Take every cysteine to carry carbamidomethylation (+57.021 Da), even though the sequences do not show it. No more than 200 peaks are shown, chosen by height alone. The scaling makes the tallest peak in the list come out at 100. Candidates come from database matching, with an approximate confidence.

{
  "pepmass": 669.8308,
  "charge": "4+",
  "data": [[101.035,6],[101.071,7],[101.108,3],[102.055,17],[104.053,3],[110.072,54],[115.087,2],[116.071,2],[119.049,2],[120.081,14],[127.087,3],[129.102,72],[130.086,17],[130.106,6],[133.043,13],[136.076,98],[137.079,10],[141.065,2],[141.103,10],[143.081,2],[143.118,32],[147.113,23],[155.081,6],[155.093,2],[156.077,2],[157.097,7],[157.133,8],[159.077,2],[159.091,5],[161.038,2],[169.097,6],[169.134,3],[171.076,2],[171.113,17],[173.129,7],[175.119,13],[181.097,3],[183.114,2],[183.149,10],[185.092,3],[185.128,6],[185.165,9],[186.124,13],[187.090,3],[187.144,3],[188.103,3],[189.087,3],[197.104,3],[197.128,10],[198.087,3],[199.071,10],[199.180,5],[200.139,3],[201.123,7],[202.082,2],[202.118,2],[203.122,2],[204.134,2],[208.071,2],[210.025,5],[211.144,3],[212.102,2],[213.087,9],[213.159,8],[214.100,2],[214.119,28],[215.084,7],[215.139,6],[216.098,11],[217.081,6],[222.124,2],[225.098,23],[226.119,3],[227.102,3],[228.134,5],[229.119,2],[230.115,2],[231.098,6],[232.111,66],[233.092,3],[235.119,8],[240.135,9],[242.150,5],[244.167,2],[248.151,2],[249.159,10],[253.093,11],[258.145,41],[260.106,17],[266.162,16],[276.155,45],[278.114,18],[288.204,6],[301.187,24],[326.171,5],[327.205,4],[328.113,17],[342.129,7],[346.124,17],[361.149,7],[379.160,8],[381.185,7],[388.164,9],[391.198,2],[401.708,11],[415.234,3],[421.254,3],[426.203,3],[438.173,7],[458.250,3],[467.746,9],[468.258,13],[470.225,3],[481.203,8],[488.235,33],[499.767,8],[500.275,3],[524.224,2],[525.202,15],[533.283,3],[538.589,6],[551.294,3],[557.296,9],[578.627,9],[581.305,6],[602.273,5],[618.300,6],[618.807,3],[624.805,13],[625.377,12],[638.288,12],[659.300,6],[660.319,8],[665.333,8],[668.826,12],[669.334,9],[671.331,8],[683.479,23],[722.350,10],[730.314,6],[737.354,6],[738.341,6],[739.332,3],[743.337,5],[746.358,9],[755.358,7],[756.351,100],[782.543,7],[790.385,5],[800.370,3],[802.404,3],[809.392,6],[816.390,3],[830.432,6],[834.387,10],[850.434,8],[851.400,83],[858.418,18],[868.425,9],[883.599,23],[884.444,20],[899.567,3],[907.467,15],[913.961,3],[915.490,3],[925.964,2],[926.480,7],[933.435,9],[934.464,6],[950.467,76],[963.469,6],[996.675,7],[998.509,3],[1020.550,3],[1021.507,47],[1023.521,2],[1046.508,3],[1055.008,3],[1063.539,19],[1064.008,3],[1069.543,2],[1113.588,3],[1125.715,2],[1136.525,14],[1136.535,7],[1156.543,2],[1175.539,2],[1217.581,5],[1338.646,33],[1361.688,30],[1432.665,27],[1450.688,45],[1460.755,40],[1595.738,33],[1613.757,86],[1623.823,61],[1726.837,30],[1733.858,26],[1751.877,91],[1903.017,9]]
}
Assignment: (carb)-GILSHNGEVIYNTVDHKPGNPDEK - toss-up
Precursor neutral mass: 2675.294 Da
Interpreted peaks:
ion	m/z
b1	101.04
imm K	101.11
imm E	102.06
imm H	110.07
int. PG-CO	127.09
y1-H2O	129.10
y1-NH3	130.09
y1-H2O+i	130.11
imm Y	136.08
imm Y+i	137.08
y1	147.11
int. PG	155.08
int. LS-CO	173.13
int. LS-H2O	183.11
int. PD-CO	185.09
int. VI-CO	185.17
a2	186.12
y3-H2O²⁺	187.09
int. NT-CO	188.10
int. SH-CO	197.10
int. NT-H2O	198.09
int. LS	201.12
int. NP	212.10
int. PD	213.09
int. VI	213.16
b2	214.12
int. NT	216.10
int. SH	225.10
int. EV	229.12
int. DH	253.09
y2-H2O	258.15
int. HK	266.16
y2	276.16
int. YN	278.11
b3	327.21
int. PDE	342.13
int. YNT-H2O	361.15
int. YNT	379.16
int. DHK	381.19
int. IYN	391.20
b8²⁺	426.20
int. HNGE	438.17
y4-H2O	470.23
int. PGNPD	481.20
y4	488.24
b5-H2O	533.28
y14³⁺	538.59
b5	551.29
y5	602.27
y11²⁺	618.30
y11²⁺+i	618.81
y6	659.30
y12-NH3²⁺	660.32
b6	665.33
b7	722.35
y7-H2O	738.34
y7-NH3	739.33
y7	756.35
b8	851.40
y8	884.44
b9-NH3	933.44
b9	950.47
y9	1021.51
b10-NH3	1046.51
y19-NH3²⁺	1055.01
b10	1063.54
y10	1136.54
y21²⁺	1175.54
y11-H2O	1217.58
precursor²⁺	1338.65
y13-H2O	1432.67
y13	1450.69
y14-H2O	1595.74
y14	1613.76
y15	1726.84

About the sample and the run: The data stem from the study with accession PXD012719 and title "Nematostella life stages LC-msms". The sample comes from Nematostella vectensis. Peptides were produced with trypsin as the protease. Spectra from Q Exactive. Fragments with a clear isotope pattern were recalculated as singly charged ions.